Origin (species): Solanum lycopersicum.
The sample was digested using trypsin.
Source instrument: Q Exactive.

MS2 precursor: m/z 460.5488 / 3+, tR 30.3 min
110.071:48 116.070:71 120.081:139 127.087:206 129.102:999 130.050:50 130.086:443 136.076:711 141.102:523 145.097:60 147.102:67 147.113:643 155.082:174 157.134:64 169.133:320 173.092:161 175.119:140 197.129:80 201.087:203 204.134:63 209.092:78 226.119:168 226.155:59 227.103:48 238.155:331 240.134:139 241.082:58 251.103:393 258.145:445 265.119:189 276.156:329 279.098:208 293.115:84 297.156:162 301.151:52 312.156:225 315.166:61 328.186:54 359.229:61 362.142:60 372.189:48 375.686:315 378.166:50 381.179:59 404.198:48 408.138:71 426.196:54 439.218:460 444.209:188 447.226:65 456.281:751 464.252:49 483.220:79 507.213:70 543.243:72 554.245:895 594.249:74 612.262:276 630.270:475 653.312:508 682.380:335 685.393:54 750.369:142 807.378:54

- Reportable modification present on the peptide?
  The answer is no.

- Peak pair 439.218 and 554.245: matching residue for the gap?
  The residue matching the gap of 115.027 is aspartate (D), residue mass 115.027.

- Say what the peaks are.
  147.113	y1 +K
276.156	y2 +E
439.218	y3 +Y
554.245	y4 +D
653.312	y5 +V
750.369	y6 +P
375.686	y6++
404.198	y7++ +G
315.166	b3 +DKA
444.209	b4 +E
630.270	b6 +EG
129.102	y1-H2O
130.086	y1-NH3
258.145	y2-H2O
226.119	b2-H2O
227.103	b2-NH3
297.156	b3-H2O
426.196	b4-H2O
612.262	b6-H2O
127.087	int(GP-CO)
155.082	int(GP)
169.133	int(PV-CO)
173.092	int(AE-CO)
197.129	int(PV)
201.087	int(AE)
251.103	int(DY-CO)
265.119	int(YE-CO)
279.098	int(DY)
293.115	int(YE)
312.156	int(PVD)
378.166	int(VDY)
408.138	int(DYE)
136.076	immonium Y

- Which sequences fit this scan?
  1. DKAEEGPVDYEK: 99%

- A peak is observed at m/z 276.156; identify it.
  Identity of m/z 276.156: y2 - the last 2 residues (EK), charge 1+.

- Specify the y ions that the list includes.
  y1, y2, y3, y4, y5, y6 and y7.

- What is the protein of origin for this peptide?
  Abscisic stress-ripening protein 1 (ASR1, Q08655), residues 16 to 27.

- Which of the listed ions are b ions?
  b3, b4 and b6.